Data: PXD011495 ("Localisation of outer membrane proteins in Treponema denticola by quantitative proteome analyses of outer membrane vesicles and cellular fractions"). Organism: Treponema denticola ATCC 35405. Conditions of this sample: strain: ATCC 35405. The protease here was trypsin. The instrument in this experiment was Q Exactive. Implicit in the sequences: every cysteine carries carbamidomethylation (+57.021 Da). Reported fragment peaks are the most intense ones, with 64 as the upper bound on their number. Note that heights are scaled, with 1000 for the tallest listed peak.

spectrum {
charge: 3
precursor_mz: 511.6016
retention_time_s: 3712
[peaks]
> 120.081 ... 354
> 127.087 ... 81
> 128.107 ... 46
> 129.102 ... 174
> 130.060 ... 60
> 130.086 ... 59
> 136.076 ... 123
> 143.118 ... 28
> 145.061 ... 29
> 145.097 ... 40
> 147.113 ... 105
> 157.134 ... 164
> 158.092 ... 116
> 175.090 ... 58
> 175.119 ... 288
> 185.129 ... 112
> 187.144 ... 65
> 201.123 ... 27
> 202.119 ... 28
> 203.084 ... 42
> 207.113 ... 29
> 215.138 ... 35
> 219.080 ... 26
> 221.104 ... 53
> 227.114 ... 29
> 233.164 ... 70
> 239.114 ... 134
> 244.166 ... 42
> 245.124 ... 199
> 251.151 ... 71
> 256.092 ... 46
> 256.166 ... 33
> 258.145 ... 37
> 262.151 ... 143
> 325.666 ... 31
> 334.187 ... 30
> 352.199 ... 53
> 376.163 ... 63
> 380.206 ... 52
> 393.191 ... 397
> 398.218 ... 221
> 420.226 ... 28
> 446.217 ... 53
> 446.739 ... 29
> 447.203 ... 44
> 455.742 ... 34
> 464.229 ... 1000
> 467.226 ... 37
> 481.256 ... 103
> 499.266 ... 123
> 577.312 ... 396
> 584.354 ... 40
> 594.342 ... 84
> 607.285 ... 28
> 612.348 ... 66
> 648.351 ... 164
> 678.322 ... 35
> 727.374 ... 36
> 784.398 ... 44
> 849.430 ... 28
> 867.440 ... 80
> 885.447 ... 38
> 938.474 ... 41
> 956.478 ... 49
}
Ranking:
1. FLHTLN(+0.98)GTALAMSR, probability 99%
Mods: deamidation on N6; Elemental formula: C67H109N19O20S; Intensity explained: 81%; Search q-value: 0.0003; Neutral mass: 1531.783 Da; Order taken from the database: F1-H3
Annotated peaks: 120.081 (imm F), 157.134 (internal AL-CO), 158.092 (y1-NH3+), 175.090 (internal AM-CO), 175.119 (y1+), 185.129 (internal AL), 187.144 (internal TL-CO), 203.084 (internal AM), 215.138 (internal TL), 219.080 (internal MS), 221.104 (internal HT-H2O), 233.164 (a2+), 239.114 (internal HT), 245.124 (y2-NH3+), 251.151 (internal LH), 256.166 (internal ALA), 262.151 (y2+), 334.187 (internal LHT-H2O), 352.199 (internal LHT), 376.163 (y3-NH3+), 380.206 (b3-H2O+), 393.191 (y3+), 398.218 (b3+), 446.217 (y4-H2O+), 447.203 (y4-NH3+), 464.229 (y4+), 467.226 (internal HTLN(+0.98)), 481.256 (b4-H2O+), 499.266 (b4+), 577.312 (y5+), 584.354 (a5+), 594.342 (b5-H2O+), 612.348 (b5+), 648.351 (y6+), 727.374 (b6+), 784.398 (b7+), 867.440 (b8-H2O+), 885.447 (b8+), 938.474 (b9-H2O+), 956.478 (b9+)